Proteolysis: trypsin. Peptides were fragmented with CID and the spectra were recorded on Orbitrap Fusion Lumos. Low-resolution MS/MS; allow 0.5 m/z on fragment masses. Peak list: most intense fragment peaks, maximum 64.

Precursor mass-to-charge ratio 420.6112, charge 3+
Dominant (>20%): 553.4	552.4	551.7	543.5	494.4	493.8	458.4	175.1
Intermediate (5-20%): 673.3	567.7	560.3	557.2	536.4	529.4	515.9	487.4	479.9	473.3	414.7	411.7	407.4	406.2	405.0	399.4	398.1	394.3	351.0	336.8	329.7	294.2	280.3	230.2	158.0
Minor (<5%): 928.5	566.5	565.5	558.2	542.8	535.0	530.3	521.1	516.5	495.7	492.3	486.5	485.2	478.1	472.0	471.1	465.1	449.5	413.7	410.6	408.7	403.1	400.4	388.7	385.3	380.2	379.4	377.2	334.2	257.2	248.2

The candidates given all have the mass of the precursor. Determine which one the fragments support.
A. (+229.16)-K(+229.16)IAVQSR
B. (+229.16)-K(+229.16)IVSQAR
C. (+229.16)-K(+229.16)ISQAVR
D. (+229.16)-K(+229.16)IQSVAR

(+229.16)-K(+229.16)ISQAVR, listed as C. How many b and y ions does each candidate match? 8 for A, 9 for B, 12 for C and 10 for D.

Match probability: 98%
Annotation:
b(5)²⁺ 493.8
b(6)²⁺ 543.5
b(4)²⁺ 458.4
y(1) 175.1
precursor-H2O³⁺ 414.7
b(1)²⁺ 294.2
b(3)²⁺ 394.3
y(5) 560.3
y(6) 673.3
y(4) 473.3